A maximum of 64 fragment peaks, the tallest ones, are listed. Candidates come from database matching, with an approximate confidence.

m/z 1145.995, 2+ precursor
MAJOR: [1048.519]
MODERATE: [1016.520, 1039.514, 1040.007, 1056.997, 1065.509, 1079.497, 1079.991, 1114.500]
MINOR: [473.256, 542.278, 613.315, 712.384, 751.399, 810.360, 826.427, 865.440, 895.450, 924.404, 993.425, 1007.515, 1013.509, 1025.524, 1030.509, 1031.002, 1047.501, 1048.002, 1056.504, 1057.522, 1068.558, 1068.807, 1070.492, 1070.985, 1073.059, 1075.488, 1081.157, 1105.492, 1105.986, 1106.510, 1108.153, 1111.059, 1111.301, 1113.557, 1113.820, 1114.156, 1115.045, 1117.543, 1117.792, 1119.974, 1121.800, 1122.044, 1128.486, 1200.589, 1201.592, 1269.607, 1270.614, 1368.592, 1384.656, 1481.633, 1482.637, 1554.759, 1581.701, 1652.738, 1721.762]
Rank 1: [TMT6plex]-NES[Phospho]AVNS[Phospho]STFNNNM[Oxidation]K[TMT6plex]
Estimated confidence: 85%
Chemical formula: C82[13C]8H147N23[15N]2O38P2S
Theoretical neutral mass: 2289.9744 Da
Source protein: Plasmepsin I (PMI, Q7KQM4)
Residues: 16-30
Organism: Plasmodium falciparum
Precursor neutral mass: 2289.975 Da
Identified fragments: 473.26 (b2), 542.28 (b3-98), 613.32 (b4-98), 712.38 (b5-98), 751.40 (y4), 810.36 (b5), 826.43 (b6-98), 865.44 (y5), 924.40 (b6), 993.43 (b7-98), 1113.56 (y7), 1200.59 (y8), 1201.59 (y8 13C), 1269.61 (y9-98), 1270.61 (y9-98 13C), 1481.63 (y10), 1482.64 (y10 13C)

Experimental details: The sample under study is from Plasmodium falciparum 3D7. Experimental condition: strain: 3D7 DiCre PP7-HA:loxP; material: schizonts (saponin-lysed parasite pellet); medium: RPMI 1640 with Albumax II in human erythrocytes; extract: SMOAC phosphopeptide enrichment, basic reversed-phase fractionation; tmt channels: vehicle (DMSO) vs rapamycin-induced PP7 disruption, 5 each; fraction: fraction 4. The proteins underwent trypsin digestion. The fragmentation method was CID, and the measurements were made on Orbitrap Eclipse.